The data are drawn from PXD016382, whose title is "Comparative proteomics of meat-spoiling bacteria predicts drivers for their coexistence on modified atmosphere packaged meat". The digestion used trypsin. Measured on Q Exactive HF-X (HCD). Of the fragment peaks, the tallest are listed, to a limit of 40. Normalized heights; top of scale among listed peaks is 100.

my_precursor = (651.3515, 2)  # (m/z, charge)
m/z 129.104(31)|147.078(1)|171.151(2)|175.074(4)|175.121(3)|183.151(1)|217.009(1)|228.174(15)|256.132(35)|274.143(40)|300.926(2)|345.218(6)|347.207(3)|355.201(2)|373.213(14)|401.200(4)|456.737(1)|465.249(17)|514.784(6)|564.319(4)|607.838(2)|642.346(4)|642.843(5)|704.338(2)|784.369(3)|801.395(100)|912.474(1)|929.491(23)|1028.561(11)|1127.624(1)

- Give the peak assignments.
  175.121 y1 +R, 347.207 y3 +AT, 704.338 y6 +NNE, 801.395 y7 +P, 401.200 y7 2+, 929.491 y8 +K, 465.249 y8 2+, 1028.561 y9 +V, 514.784 y9 2+, 1127.624 y10 +V, 564.319 y10 2+, 607.838 y11 2+ +S, 175.074 b2 +SS, 274.143 b3 +V, 373.213 b4 +V, 784.369 y7-NH3, 456.737 y8-NH3 2+, 256.132 b3-H2O, 355.201 b4-H2O, 147.078 a2, 345.218 a4, 642.346 p-H2O 2+, 642.843 p-NH3 2+, 228.174 VK internal

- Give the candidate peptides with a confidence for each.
  SSVVKPNNEATR (high)

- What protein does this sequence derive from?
  Large ribosomal subunit protein uL30 (rpmD, A0AB35G0S4, Leuconostoc gelidum), residues 33 to 44.